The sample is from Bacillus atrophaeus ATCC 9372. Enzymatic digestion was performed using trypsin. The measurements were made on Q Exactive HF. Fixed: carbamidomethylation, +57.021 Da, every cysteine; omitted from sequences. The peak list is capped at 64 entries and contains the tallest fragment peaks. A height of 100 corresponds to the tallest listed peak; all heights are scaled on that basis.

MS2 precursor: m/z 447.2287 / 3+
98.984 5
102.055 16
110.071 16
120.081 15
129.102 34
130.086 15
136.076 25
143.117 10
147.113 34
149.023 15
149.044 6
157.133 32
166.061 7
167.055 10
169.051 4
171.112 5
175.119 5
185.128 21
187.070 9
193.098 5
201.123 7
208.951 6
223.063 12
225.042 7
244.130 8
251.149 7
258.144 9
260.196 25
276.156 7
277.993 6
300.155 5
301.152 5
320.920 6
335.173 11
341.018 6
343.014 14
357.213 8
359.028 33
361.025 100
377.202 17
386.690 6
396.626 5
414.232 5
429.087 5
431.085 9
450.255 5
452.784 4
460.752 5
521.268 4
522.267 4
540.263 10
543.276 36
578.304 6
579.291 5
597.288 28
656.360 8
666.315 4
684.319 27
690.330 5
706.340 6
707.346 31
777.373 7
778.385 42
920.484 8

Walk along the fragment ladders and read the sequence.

The 3+ precursor at m/z 447.2287 corresponds to a neutral mass of 1338.664 Da.

y ladder as read from the C-terminus, with water plus a proton (19.018) as the base:
y1 147.113: +128.095 = K
y2 276.156: +129.043 = E
y3 377.202: +101.046 = T
y4 540.263: +163.061 = Y
y5 597.288: +57.025 = G
y6 684.319: +87.031 = S
Subtracting the last y ion from MH+: 655.35 = unidentified residues

b ions, from the N-terminus, starting at a proton (1.007):
b2 244.130: +243.123 = maybe D + K, or R + S; order not shown
b3 357.213: +113.083 = L/I
b4 414.232: +57.019 = G
b5 543.276: +129.044 = E
b6 656.360: +113.084 = L/I

What the steps support is <243.123>LGELSGYTEK; they leave the rest open. Leu and Ile weigh the same, so both are written L.

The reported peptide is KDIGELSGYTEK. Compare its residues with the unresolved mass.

243.123 = KD (calculated 243.122)
Its calculated mass is 1338.667 Da, and the precursor gives 1338.664.

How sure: almost certain, 99%
Identified fragments: y1 = 147.113, y2 = 276.156, y3 = 377.202, y4 = 540.263, y5 = 597.288, y6 = 684.319, b2 = 244.130, b3 = 357.213, b4 = 414.232, b5 = 543.276, b6 = 656.360, y1-H2O = 129.102, y1-NH3 = 130.086, y2-H2O = 258.144, int(IGE) = 300.155, immonium E = 102.055, immonium Y = 136.076